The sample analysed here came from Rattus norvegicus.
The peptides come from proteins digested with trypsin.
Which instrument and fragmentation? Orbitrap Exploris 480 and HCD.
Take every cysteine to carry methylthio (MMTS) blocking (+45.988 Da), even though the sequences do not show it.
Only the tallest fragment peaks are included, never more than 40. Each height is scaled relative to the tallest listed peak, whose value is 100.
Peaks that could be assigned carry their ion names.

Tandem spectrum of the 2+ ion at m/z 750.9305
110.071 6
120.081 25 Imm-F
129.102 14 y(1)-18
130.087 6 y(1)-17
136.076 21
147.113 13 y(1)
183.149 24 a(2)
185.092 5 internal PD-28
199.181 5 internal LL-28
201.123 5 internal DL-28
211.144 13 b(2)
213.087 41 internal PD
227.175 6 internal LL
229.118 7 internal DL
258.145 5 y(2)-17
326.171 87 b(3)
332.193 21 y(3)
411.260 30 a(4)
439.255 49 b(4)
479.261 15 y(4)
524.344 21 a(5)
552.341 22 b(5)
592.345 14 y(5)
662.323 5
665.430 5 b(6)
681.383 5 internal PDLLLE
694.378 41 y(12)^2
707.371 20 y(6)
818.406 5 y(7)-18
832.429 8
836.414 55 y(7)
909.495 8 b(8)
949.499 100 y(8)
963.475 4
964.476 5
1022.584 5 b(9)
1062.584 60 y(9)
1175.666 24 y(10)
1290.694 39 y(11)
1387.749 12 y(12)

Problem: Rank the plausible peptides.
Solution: LPDLLLEDLFGQK
ID confidence: 0.90

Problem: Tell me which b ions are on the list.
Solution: b2, b3, b4, b5, b6, b8 and b9.